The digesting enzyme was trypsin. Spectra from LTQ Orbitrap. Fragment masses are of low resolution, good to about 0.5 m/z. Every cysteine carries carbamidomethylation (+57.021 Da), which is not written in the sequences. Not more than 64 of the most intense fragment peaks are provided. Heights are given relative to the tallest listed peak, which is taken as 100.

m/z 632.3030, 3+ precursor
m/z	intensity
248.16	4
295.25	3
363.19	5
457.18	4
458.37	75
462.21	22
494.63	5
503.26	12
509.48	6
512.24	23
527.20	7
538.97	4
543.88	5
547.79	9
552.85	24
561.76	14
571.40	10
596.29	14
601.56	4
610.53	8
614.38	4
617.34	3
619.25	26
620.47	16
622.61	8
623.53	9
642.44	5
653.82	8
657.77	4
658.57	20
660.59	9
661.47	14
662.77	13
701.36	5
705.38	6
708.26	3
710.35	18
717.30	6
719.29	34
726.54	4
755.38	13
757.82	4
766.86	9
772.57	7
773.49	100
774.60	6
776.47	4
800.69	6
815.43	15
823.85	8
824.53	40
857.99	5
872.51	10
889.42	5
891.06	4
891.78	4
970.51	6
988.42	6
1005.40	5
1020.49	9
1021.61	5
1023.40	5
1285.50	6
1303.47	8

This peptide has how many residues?
16 residues long.

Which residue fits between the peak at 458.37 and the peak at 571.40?
For a gap of 113.03, the match is leucine or isoleucine (L/I), with residue mass 113.08.

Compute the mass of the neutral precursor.
1893.887 Da, from (m/z − 1.00728) × 3.

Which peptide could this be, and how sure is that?
SCDVK(+6)PNDTVDSLYNR(+6)
ID confidence: very high

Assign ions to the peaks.
248.16 → b2
295.25 → y2
363.19 → b3
458.37 → y3
462.21 → b4
503.26 → b9-H2O²⁺
512.24 → b9²⁺
552.85 → b10-H2O²⁺
561.76 → b10²⁺
571.40 → y4
596.29 → b5
619.25 → b11²⁺
653.82 → b12-H2O²⁺
658.57 → y5
662.77 → b12²⁺
710.35 → b13-H2O²⁺
719.29 → b13²⁺
755.38 → y6-H2O
766.86 → y13²⁺
773.49 → y6
774.60 → y6 iso1
815.43 → y14-H2O²⁺
824.53 → y14²⁺
857.99 → b15²⁺
872.51 → y7
1023.40 → b9

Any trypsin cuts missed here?
No, none.